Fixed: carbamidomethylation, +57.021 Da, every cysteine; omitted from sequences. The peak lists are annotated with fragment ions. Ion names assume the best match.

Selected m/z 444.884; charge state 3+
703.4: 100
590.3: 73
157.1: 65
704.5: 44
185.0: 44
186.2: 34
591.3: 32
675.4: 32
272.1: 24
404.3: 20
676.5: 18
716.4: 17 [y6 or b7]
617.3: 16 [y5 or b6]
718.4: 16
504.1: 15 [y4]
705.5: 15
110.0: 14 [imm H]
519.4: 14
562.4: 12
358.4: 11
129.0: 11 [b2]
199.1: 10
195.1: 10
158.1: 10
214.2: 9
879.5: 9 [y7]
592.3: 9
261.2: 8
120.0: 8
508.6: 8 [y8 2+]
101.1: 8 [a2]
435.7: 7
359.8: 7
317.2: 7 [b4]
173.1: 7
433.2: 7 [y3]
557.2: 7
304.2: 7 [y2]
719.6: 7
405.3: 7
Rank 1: GAMGHYVLAERE [highly likely, 90%]
Molecular formula: C57H89N17O18S
Calculated mass: 1331.6292 Da
Explained intensity: 15%
Source protein: Hereditary hemochromatosis protein (HFE, Q30201)
Precursor neutral mass: 1331.630 Da

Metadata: The origin of the sample is Homo sapiens. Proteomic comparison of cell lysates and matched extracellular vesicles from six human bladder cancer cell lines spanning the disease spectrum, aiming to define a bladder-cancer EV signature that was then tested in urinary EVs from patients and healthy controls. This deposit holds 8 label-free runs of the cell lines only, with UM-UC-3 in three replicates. Protein digestion was performed with trypsin. For these measurements the instrument was Orbitrap Eclipse and fragmentation was done by HCD. Fragment tolerance: 0.5 m/z.